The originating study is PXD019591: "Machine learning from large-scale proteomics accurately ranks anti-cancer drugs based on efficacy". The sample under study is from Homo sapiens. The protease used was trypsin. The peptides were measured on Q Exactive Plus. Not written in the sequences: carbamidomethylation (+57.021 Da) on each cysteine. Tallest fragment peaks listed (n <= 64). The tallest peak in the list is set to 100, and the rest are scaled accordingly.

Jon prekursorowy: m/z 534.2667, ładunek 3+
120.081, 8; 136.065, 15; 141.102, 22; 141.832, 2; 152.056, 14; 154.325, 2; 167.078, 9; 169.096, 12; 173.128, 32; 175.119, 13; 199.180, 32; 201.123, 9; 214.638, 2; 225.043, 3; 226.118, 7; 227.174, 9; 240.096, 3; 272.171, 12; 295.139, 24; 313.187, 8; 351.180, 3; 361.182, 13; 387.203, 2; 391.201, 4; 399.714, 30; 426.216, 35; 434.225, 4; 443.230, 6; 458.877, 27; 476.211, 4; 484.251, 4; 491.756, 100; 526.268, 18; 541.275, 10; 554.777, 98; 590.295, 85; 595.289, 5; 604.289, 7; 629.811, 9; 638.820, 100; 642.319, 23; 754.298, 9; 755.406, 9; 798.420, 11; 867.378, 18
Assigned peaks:
ion	m/z
int PA-CO	141.10
int PA	169.10
y1	175.12
a2	199.18
y3++	214.64
int PAG	226.12
b2	227.17
y2	272.17
y7-NH3++	391.20
y7++	399.71
y8-H2O++	434.23
y8++	443.23
y13+++	458.88
y9++	491.76
y10-H3PO4++	526.27
y11-H3PO4++	554.78
y12-H3PO4++	590.30
y13-H3PO4++	638.82
y7	798.42
Best candidate: LLPAGS(ph)PSPGSERPR, almost certain
Elemental formula: C65H110N21O24P
Monoisotopic mass: 1599.7770 Da
Mass error: +0.8 ppm
Backbone bonds with an ion: 7 of 14
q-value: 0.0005
Protein match: Homeobox protein HMX2 (HMX2, A2RU54)
Location: 123-137
Measured neutral mass: 1599.778 Da
Residues whose order the peaks leave open: P3-S6, P9-E12